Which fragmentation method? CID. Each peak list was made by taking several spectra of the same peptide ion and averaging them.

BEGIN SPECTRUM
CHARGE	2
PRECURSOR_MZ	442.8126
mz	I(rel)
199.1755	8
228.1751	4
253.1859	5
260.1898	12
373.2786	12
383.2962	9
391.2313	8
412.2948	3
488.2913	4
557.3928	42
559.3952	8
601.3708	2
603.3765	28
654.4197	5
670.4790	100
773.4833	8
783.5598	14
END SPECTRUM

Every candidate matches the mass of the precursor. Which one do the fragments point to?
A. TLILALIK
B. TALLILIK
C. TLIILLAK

Answer: A, TLILALIK. b and y ions matched in the spectrum: 5 for A, 3 for B and 3 for C.

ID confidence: near certain
Fragment ions:
| m/z | ion |
|---|---|
| 260.1898 | y2 |
| 373.2786 | y3 |
| 557.3928 | y5 |
| 670.4790 | y6 |
| 783.5598 | y7 |